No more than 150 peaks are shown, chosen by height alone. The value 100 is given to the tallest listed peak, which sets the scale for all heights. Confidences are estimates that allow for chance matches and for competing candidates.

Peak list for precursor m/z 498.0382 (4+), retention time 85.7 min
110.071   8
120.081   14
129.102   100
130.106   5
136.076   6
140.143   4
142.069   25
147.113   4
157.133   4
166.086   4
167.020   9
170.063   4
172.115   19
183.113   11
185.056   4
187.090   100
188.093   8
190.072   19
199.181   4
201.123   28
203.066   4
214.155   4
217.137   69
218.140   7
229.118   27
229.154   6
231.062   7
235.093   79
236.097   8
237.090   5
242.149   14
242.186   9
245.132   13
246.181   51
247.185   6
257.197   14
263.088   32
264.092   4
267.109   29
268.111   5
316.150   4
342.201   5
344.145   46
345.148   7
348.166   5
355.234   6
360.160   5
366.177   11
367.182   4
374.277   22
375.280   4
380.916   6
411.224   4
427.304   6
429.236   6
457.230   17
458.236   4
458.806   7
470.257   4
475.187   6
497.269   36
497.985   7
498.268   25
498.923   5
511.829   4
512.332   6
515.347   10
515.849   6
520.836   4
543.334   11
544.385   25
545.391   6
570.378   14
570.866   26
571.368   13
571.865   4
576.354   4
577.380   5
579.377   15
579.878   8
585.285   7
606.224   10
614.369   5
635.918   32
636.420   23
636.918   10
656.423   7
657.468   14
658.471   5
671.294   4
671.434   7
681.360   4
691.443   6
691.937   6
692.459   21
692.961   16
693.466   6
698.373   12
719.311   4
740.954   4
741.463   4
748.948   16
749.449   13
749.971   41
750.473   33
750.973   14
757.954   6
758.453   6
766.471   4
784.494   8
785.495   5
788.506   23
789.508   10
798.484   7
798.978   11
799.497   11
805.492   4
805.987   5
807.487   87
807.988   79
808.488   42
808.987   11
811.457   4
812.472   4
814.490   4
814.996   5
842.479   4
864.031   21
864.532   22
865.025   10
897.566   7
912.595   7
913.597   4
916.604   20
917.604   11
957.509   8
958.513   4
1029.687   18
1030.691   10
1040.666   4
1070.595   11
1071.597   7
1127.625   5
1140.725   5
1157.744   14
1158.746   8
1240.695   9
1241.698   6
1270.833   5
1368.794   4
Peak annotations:
- 246.181: y2 +KV
- 374.277: y3 +K
- 544.385: y5 +GI
- 657.468: y6 +I
- 788.506: y7 +M
- 916.604: y8 +K
- 458.806: y8++
- 1029.687: y9 +L
- 515.347: y9++
- 1157.744: y10 +Q
- 579.377: y10++
- 1270.833: y11 +L
- 635.918: y11++
- 692.459: y12++ +L
- 749.971: y13++ +D
- 807.487: y14++ +D
- 864.031: y15++ +L
- 576.354: y15+++
- 263.088: b2 +MM
- 606.224: b5 +LDD
- 719.311: b6 +L
- 229.154: y2-NH3
- 1140.725: y10-NH3
- 570.866: y10-NH3++
- 798.484: y14-H2O++
- 798.978: y14-NH3++
- 235.093: a2
- 201.123: int LD-CO
- 203.066: int DD-CO
- 214.155: int LQ-CO
- 217.137: int ML-CO
- 229.118: int LD
- 231.062: int DD
- 242.149: int LQ
- 242.186: int LK
- 245.132: int ML
- 257.197: int KK
- 342.201: int DLL
- 344.145: int LDD
- 355.234: int LLQ
- 360.160: int MLD
- 427.304: int GIKK
- 457.230: int LDDL
- 475.187: int MLDD
- 218.140: int ML-CO M+1
- 236.097: a2 M+1
- 247.185: y2 M+1
- 264.092: b2 M+1
- 345.148: int LDD M+1
- 375.280: y3 M+1
- 458.236: int LDDL M+1
- 515.849: y9++ M+1
- 545.391: y5 M+1
- 571.368: y10-NH3++ M+1
- 571.865: y10-NH3++ M+2
- 579.878: y10++ M+1
- 636.420: y11++ M+1
- 636.918: y11++ M+2
- 658.471: y6 M+1
- 692.961: y12++ M+1
- 693.466: y12++ M+2
- 750.473: y13++ M+1
- 750.973: y13++ M+2
- 789.508: y7 M+1
- 807.988: y14++ M+1
- 808.488: y14++ M+2
- 808.987: y14++ M+3
- 864.532: y15++ M+1
- 917.604: y8 M+1
- 1030.691: y9 M+1
- 1158.746: y10 M+1
Hits: {"MMLDDLLQLKMIGIKKV": "near certain, 99%"}
Elemental formula: C89H161N21O23S3
Mass error: +0.0 ppm
Share of listed intensity explained: 61%
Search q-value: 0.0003
Taxon: Homo sapiens

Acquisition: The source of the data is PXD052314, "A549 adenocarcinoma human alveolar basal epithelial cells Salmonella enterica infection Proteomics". Species listed for the study: Escherichia coli and Homo sapiens. Sample conditions: strain: A549; material: cells. Peptides analyzed as is, no protease digest. Which instrument and fragmentation? Orbitrap Exploris 480 and HCD.